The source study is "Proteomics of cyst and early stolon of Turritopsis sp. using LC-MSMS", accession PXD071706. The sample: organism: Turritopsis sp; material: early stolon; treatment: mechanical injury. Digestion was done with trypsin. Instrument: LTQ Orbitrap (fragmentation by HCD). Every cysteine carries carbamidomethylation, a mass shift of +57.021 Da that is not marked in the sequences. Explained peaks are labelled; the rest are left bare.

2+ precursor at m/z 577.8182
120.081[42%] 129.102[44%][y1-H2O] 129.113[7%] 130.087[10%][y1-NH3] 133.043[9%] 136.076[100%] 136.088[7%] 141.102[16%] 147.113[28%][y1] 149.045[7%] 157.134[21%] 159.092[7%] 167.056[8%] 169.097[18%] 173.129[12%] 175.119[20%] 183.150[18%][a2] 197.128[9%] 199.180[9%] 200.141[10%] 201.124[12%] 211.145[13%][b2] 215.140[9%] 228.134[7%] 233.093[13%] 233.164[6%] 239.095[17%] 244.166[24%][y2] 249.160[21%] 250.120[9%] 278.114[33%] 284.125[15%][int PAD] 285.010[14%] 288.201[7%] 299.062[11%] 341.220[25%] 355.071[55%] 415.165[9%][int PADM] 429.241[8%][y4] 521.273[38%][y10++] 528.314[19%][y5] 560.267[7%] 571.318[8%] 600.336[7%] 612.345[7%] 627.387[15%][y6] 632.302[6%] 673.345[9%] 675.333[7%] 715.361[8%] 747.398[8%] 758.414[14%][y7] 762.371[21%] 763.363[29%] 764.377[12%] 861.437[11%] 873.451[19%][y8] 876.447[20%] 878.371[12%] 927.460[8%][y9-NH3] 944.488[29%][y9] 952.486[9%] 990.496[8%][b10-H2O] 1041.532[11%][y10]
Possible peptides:
  LPADMVVANPK (99%)
Modifications: none
Molecular formula: C51H87N13O15S
Error: +4.6 ppm
Share of listed intensity explained: 31%
Bond coverage: 9 of 10
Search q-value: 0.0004
Observed mass: 1153.622 Da
Stretches of unproven order: A8-N9